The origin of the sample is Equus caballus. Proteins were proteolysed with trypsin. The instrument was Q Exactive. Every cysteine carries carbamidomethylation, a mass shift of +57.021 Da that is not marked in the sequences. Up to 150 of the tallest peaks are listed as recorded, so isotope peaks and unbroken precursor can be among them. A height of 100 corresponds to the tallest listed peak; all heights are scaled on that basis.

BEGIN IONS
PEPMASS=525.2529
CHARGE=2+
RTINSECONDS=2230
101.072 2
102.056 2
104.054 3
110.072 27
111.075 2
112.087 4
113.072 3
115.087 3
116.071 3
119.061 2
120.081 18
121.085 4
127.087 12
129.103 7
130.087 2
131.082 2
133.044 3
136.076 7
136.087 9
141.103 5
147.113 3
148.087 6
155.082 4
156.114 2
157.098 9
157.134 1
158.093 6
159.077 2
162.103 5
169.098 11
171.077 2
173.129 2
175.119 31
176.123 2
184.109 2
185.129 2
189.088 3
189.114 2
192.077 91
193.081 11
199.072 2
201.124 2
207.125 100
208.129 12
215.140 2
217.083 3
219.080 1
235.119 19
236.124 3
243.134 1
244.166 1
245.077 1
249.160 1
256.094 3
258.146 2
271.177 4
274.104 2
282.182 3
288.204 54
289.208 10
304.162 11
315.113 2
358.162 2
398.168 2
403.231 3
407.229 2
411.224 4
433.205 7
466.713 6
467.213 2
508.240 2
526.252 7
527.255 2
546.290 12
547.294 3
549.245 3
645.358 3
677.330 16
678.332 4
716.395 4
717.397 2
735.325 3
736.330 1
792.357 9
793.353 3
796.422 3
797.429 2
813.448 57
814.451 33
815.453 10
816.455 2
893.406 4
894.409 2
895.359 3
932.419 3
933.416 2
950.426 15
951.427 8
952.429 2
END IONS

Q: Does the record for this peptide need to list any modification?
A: The answer is no.

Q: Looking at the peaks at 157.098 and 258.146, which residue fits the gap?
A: The gap comes to 101.048. The residue that fits is threonine (T), residue mass 101.048.

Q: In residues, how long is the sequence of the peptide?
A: The peptide is 9 residues long.

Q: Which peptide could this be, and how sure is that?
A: VGTDMLEER (prob. 99%)

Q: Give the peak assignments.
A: 102.056 is immonium E, 104.054 is immonium M, 112.087 is immonium R-NH3, 129.103 is a2, 157.098 is b2, 158.093 is y1-NH3, 175.119 is y1, 176.123 is y1 iso1, 256.094 is int. GTD-H2O, 258.146 is b3, 274.104 is int. GTD, 304.162 is y2, 433.205 is y3, 466.713 is y8-H2O 2+, 467.213 is y8-H2O 2+ iso1, 546.290 is y4, 547.294 is y4 iso1, 677.330 is y5, 678.332 is y5 iso1, 792.357 is y6, 793.353 is y6 iso1, 893.406 is y7, 894.409 is y7 iso1, 932.419 is y8-H2O, 933.416 is y8-H2O iso1, 950.426 is y8, 951.427 is y8 iso1, 952.429 is y8 iso2

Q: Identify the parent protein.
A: Eukaryotic translation elongation factor 1 beta 2 (EEF1B2, F6X756), residues 235 to 243.

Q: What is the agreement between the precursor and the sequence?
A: The deviation from the calculated m/z of 525.2502 is +5.1 ppm.

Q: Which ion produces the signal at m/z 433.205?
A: You are looking at y3 at m/z 433.205, which corresponds to the last 3 residues (EER), charge 1+.

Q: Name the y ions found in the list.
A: y1, y2, y3, y4, y5, y6, y7 and y8.